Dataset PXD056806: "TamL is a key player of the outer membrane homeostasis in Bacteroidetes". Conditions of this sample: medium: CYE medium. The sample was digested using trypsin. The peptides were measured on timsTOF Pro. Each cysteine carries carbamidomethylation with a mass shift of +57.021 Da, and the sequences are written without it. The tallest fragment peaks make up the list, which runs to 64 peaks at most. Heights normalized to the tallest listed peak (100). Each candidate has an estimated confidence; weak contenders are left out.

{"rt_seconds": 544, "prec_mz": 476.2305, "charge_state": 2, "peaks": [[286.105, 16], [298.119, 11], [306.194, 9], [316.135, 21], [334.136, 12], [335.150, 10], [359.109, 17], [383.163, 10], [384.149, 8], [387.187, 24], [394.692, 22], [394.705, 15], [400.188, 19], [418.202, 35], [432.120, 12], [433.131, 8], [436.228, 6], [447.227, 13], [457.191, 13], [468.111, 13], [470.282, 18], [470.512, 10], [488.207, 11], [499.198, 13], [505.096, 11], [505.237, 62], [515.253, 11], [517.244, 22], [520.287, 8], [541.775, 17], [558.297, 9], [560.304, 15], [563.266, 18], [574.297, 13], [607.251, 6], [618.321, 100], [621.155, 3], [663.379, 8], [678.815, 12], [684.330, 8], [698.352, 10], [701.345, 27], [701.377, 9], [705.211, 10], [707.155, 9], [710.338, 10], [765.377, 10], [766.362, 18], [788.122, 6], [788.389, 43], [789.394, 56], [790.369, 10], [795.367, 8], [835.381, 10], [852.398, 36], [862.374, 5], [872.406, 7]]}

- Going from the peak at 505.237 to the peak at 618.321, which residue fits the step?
  The spacing comes out at 113.084. That corresponds to leucine or isoleucine (L/I), residue mass 113.084.

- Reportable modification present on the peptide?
  Yes, this peptide has oxidation on M3.

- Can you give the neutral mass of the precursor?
  The neutral mass is 950.446 Da, from (m/z − 1.00728) × 2.

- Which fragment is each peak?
  316.135 b3-18, 418.202 y4, 447.227 b4, 488.207 y5-17, 505.237 y5, 618.321 y6, 788.389 y8-64

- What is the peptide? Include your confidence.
  VSM[+15.9949]LSGGER
ID confidence: 0.99

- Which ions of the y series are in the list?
  y4, y5 and y6.